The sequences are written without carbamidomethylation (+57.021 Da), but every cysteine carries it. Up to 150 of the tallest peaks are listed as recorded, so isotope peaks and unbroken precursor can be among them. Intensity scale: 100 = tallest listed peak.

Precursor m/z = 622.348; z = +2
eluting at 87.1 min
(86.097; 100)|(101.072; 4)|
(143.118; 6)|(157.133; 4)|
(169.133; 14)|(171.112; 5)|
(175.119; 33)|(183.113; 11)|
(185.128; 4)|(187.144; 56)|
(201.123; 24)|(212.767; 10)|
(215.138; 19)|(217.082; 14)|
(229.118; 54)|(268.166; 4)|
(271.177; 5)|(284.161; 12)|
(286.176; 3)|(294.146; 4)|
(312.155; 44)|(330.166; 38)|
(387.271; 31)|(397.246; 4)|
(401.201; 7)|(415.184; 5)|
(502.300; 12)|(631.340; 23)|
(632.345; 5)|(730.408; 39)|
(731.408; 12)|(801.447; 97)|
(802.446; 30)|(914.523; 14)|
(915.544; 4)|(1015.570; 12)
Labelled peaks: y1 +R at 175.119, y3 +VL at 387.271, y4 +D at 502.300, y5 +E at 631.340, y6 +V at 730.408, y7 +A at 801.447, y8 +I at 914.523, y9 +T at 1015.570, b2 +LD at 229.118, b3 +T at 330.166, y2-NH3 at 271.177, b3-H2O at 312.155, a2 at 201.123, internal-AV-CO at 143.118, internal-IA-CO at 157.133, internal-AV at 171.112, internal-IA at 185.128, internal-TI-CO at 187.144, internal-TI at 215.138, internal-DT at 217.082, internal-TIA-H2O at 268.166, internal-TIA at 286.176, internal-DTIA at 401.201, internal-AVED at 415.184, imm. L/I at 86.097, y5 13C at 632.345, y6 13C at 731.408, y7 13C at 802.446
Top hit: LDTIAVEDVLR
Est. probability: 0.99
Close rivals: nothing close
Share of listed intensity explained: 92%
Residues the ladder does not order: L1-D2, V9-L10

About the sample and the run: The sample is from Microbacterium sp. LEw-1055. Sample details: strain: Viu22. Proteolysis was carried out with trypsin. Instrument used: Q Exactive HF.